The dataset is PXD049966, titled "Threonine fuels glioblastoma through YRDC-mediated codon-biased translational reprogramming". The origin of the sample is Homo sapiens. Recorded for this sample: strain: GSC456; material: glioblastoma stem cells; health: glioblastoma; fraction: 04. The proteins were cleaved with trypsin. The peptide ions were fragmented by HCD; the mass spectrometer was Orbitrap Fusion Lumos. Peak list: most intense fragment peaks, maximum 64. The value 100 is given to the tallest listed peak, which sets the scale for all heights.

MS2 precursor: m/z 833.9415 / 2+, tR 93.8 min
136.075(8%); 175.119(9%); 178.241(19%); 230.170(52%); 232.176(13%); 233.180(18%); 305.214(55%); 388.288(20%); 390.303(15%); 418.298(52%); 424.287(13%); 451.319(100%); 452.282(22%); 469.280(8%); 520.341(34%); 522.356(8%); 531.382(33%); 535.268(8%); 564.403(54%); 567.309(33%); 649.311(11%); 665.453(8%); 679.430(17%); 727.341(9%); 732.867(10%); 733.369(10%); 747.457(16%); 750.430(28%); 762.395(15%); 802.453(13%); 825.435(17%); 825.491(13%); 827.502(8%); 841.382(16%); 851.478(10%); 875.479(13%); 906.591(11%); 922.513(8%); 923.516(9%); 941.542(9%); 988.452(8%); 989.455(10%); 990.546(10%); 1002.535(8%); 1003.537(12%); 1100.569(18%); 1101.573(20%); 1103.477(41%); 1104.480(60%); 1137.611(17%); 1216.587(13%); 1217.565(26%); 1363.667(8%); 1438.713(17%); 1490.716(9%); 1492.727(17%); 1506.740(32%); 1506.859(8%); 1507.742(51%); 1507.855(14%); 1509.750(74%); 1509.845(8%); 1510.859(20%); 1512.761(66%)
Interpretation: [+304.2071]-FDC[+57.0215]NFDLK[+304.2071] - 0.99
PTMs: a TMTpro tag on the N-terminus, carbamidomethylation on C3 and a TMTpro tag on K8 | Chemical formula: C63[13C]14H117N13[15N]4O21S | Taxon: Homo sapiens | Order not shown by the fragments: none
Explained peaks: 305.214 [intact tag] | 424.287 [a1] | 451.319 [y1] | 452.282 [b1] | 564.403 [y2] | 567.309 [b2] | 679.430 [y3] | 727.341 [b3] | 841.382 [b4] | 923.516 [y5-NH3] | 988.452 [b5] | 989.455 [b5 isotope] | 1100.569 [y6] | 1101.573 [y6 isotope] | 1103.477 [b6]